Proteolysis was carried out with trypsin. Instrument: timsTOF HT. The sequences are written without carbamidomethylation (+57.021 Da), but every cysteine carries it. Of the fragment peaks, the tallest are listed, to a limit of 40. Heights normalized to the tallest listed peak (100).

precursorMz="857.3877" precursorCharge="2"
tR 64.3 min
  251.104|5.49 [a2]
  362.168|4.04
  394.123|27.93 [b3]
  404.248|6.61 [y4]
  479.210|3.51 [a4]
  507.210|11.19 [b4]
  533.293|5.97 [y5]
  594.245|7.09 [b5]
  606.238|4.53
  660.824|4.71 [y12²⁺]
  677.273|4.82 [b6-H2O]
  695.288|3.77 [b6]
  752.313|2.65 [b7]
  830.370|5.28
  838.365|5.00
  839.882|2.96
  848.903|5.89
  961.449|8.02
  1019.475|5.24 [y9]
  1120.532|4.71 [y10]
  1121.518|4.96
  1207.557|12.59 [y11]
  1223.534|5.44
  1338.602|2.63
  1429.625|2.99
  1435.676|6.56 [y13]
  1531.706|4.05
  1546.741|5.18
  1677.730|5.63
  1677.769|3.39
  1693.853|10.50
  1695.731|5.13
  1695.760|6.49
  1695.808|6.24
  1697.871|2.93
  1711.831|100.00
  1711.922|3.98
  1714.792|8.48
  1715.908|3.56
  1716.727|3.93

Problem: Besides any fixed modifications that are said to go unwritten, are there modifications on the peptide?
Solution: No modifications to list.

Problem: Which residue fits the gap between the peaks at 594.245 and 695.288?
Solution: The gap amounts to 101.043; the matching residue is threonine (T) at residue mass 101.048.

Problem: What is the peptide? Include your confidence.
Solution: {"DYDLSTGDQWELGSK": "99%"}

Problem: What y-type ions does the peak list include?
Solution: y4, y5, y9, y10, y11, y12 and y13.

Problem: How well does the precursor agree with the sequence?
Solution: That is an error of +4.6 ppm, since the calculated m/z is 857.3838.

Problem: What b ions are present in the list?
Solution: b3, b4, b5, b6 and b7.

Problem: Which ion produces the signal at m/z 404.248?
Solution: The peak at m/z 404.248 belongs to y4, i.e. the last 4 residues (LGSK), charge 1+.